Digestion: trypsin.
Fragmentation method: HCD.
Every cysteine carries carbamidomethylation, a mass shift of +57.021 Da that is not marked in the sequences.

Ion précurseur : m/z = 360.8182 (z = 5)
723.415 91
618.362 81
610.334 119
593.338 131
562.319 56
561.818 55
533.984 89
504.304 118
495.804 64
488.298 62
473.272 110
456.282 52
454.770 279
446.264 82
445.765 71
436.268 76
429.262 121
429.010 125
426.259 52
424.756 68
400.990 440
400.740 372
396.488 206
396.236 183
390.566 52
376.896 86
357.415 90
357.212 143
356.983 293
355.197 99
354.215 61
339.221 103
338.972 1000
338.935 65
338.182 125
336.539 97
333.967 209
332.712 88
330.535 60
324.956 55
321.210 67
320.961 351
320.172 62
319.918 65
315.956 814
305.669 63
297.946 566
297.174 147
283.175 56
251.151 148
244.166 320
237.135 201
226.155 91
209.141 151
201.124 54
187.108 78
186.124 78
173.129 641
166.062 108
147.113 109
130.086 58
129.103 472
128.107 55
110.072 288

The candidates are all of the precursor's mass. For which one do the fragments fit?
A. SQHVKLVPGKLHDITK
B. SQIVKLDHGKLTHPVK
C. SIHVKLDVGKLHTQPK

Answer: C

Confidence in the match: firm
Peaks accounted for: 110.072 H immonium, 129.103 y1-H2O, 130.086 y1-NH3, 147.113 y1, 173.129 a2, 201.124 b2, 226.155 y2-H2O, 244.166 y2, 283.175 b5++, 305.669 y5++, 320.172 b3-H2O, 336.539 y9+++, 338.182 b3, 354.215 y3-H2O, 355.197 y3-NH3, 357.212 prec-H2O^5, 357.415 prec-H2O^5 isotope, 426.259 y7++, 436.268 int. GKLH, 445.765 y8-H2O++, 454.770 y8++, 456.282 int. VKLD, 473.272 y4, 488.298 y13+++, 504.304 y9++, 533.984 y14+++, 561.818 y10++, 562.319 y10++ isotope, 610.334 y5, 618.362 y11++, 723.415 y6